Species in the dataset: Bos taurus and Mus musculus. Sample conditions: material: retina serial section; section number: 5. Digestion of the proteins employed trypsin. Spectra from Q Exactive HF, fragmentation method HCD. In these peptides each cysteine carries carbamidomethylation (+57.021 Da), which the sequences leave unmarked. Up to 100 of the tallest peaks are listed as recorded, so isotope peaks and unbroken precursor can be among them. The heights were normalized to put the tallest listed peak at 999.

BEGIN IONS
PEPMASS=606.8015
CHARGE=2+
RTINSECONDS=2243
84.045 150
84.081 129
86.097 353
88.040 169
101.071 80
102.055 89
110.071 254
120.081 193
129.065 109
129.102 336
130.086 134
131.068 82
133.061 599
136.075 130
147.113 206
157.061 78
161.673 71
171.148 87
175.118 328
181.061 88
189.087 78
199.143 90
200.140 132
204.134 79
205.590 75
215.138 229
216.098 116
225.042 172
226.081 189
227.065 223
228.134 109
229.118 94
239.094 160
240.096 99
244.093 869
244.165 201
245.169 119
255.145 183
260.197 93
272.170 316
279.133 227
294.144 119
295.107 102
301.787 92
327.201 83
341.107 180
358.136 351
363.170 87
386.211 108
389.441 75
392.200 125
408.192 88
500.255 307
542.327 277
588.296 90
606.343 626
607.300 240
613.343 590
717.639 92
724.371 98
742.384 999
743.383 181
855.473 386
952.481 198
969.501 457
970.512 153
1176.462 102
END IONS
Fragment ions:
- y1, 175.118
- y2, 272.170
- y3, 386.211
- y4, 500.255
- y5, 613.343
- y6, 742.384
- y7, 855.473
- y8, 969.501
- b2, 244.093
- b3, 358.136
- y2-NH3, 255.145
- y6-H2O, 724.371
- y8-NH3, 952.481
- b2-H2O, 226.081
- b2-NH3, 227.065
- b3-NH3, 341.107
- a1, 88.040
- a2, 216.098
- internal NL-CO, 200.140
- internal NL, 228.134
- imm. E-H2O, 84.045
- imm. L/I, 86.097
- imm. Q, 101.071
- imm. E, 102.055
- y6 13C, 743.383
- y8 13C, 970.512
Candidate: DQNLEINNPR
Certainty: almost certain, 99%
Other possibilities: none
Mods: none | Formula: C49H81N17O19 | Calculated monoisotopic mass: 1211.5895 Da | Backbone bonds with an ion: 8 of 9 | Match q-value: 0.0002 | Residues whose order the peaks leave open: D1-Q2